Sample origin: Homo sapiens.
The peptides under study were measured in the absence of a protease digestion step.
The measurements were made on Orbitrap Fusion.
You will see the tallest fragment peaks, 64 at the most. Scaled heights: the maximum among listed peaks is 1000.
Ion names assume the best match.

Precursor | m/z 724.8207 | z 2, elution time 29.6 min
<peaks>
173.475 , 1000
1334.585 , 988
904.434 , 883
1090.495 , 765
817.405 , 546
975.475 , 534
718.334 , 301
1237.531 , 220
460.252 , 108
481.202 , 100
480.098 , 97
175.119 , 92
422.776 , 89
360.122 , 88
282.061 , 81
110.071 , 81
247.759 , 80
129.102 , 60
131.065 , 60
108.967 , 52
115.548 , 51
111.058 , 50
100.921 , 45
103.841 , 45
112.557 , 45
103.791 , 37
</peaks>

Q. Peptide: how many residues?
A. Residue count: 14.

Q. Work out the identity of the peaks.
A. y1 +R 175.119, y4 +EGV 460.252, y6 +EE 718.334, y7 +V 817.405, y8 +S 904.434, y9 +A 975.475, y10 +D 1090.495, y11 +M[+15.9949] 1237.531, y12 +P 1334.585, b6-CH4SO 481.202, PM[+15.9949]D internal 360.122

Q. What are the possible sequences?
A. GGPM[+15.9949]DASVEEEGVR, confident

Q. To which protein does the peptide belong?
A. Cystatin-C (CST3, P01034), residues 37 to 50.